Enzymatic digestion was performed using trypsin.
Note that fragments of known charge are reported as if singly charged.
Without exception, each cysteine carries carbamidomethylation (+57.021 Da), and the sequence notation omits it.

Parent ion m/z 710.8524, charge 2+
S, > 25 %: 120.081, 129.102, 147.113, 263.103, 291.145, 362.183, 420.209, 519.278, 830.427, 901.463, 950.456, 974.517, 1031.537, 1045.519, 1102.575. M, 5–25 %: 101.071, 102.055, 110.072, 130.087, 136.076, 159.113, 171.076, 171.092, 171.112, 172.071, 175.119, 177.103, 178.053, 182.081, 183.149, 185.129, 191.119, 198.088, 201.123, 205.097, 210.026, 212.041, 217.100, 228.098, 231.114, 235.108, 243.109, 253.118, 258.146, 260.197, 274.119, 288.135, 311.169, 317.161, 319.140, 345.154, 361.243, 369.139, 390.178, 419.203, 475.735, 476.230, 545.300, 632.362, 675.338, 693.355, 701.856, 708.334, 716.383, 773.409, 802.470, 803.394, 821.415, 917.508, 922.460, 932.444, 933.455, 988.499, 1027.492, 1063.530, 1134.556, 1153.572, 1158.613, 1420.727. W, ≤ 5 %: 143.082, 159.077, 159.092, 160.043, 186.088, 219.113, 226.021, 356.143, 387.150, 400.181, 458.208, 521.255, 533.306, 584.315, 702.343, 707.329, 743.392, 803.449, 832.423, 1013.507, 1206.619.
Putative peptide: FDIGSAGGPEETLK
Certainty: very strong, 99%
Modifications: none; Formula: C62H97N15O23; Calculated monoisotopic mass: 1419.6882 Da; Precursor error: +1.5 ppm; Intensity explained: 34%; Backbone bonds with an ion: 10 of 13; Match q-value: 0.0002; Observed mass: 1419.690 Da
Identified fragments:
102.055 Imm-E
120.081 Imm-F
129.102 y1-18
130.087 y1-17
147.113 y1
186.088 int AGG
235.108 a2
258.146 int IGS
260.197 y2
263.103 b2
356.143 int PEE
361.243 y3
702.343 precursor-17^2
716.383 y6
773.409 y7
830.427 y8
901.463 y9
988.499 y10
1045.519 y11
1158.613 y12